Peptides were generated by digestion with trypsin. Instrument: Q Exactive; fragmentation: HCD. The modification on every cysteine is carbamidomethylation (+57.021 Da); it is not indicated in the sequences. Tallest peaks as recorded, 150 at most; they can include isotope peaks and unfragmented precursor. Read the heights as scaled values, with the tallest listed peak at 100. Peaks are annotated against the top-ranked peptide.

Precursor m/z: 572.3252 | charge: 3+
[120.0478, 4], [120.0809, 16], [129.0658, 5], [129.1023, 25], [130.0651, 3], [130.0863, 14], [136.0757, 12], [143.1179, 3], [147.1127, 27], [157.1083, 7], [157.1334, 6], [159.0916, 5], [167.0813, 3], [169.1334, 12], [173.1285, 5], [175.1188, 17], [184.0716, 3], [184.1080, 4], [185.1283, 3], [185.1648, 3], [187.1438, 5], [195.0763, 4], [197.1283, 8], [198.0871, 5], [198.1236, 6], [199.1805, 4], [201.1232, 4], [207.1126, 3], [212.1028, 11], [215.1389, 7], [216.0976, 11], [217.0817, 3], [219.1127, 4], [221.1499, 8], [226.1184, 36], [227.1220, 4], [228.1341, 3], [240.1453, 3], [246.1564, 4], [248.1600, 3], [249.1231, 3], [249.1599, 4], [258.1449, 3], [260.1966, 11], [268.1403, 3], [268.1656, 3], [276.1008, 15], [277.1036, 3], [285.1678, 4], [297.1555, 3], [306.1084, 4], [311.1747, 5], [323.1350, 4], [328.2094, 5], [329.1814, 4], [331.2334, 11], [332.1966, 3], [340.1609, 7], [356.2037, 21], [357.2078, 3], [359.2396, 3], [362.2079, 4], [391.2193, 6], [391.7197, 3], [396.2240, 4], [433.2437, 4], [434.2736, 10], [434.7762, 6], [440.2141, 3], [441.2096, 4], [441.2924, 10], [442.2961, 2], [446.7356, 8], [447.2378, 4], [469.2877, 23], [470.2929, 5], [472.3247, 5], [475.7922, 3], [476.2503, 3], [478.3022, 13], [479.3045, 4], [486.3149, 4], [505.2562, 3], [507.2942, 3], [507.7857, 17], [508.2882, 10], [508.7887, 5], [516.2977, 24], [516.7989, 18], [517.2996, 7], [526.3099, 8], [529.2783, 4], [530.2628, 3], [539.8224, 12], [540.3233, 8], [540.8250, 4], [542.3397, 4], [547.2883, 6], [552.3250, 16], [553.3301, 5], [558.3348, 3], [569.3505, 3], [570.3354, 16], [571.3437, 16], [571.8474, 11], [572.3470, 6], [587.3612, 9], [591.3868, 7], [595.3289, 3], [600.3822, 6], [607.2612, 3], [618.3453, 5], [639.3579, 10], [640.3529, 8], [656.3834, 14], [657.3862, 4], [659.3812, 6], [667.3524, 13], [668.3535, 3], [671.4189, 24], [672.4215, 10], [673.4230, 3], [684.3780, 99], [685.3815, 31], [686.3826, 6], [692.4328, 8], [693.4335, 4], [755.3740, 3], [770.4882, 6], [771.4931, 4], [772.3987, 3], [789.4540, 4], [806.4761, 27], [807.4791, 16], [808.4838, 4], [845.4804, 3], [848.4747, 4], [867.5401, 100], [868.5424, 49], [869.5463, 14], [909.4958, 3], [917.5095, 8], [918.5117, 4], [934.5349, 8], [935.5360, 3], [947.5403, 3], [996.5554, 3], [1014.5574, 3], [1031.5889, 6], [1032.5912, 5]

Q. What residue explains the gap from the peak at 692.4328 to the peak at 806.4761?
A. gap=114.0433; residue=asparagine (N); residue mass=114.0429

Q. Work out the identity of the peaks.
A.
- y(1), 147.11
- y(2), 260.20
- y(3), 331.23
- y(4), 478.30
- y(5), 591.39
- y(6), 692.43
- y(7), 806.48
- y(8), 934.53
- y(9), 1031.59
- y(9)++, 516.30
- b(2), 285.17
- b(3), 356.20
- b(4), 469.29
- b(5), 570.34
- b(6), 684.38
- b(7)++, 391.22
- b(8), 909.50
- y(1)-H2O, 129.10
- y(1)-NH3, 130.09
- y(7)-NH3, 789.45
- y(8)-NH3, 917.51
- y(9)-NH3, 1014.56
- y(9)-H2O++, 507.29
- y(9)-NH3++, 507.79
- b(2)-NH3, 268.14
- b(5)-H2O, 552.33
- b(6)-NH3, 667.35
- b(8)-NH3++, 446.74
- a(3), 328.21
- a(4), 441.29
- a(5), 542.34
- a(6), 656.38
- internal AI-CO, 157.13
- internal NP-CO, 184.11
- internal AI, 185.13
- internal IT-CO, 187.14
- internal IT-H2O, 197.13
- internal TN-H2O, 198.09
- internal PQ-CO, 198.12
- internal NP, 212.10
- internal IT, 215.14
- internal TN, 216.10
- internal FA, 219.11
- internal PQ, 226.12
- internal ITN, 329.18
- internal LFA, 332.20
- internal NPQ, 340.16
- internal TLF, 362.21
- internal TLFA, 433.24
- internal TNPQ, 441.21
- internal NTLF, 476.25
- F immonium, 120.08
- internal PQ iso1, 227.12
- b(3) iso1, 357.21
- b(7)++ iso1, 391.72
- a(4) iso1, 442.30
- b(8)-NH3++ iso1, 447.24
- b(4) iso1, 470.29
- y(4) iso1, 479.30
- y(9)-NH3++ iso1, 508.29
- y(9)-NH3++ iso2, 508.79
- y(9)++ iso1, 516.80
- y(9)++ iso2, 517.30
- b(5)-H2O iso1, 553.33
- a(6) iso1, 657.39
- b(6)-NH3 iso1, 668.35
- b(6) iso1, 685.38
- b(6) iso2, 686.38
- y(6) iso1, 693.43
- y(7) iso1, 807.48
- y(7) iso2, 808.48
- y(8)-NH3 iso1, 918.51
- y(8) iso1, 935.54
- y(9) iso1, 1032.59

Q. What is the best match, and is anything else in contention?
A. RQAITNPQNTLFAIK (prob. 99%)
Probably co-isolated: AGM(+15.99)PVAQLLAR, 2+, precursor 571.82. Ions: b(2) 129.07, y(1) 175.12, y(2) 246.16, b(3) 276.10, y(3) 359.24, y(4) 472.32, y(5) 600.38, y(6) 671.42, y(7) 770.49, y(8) 867.54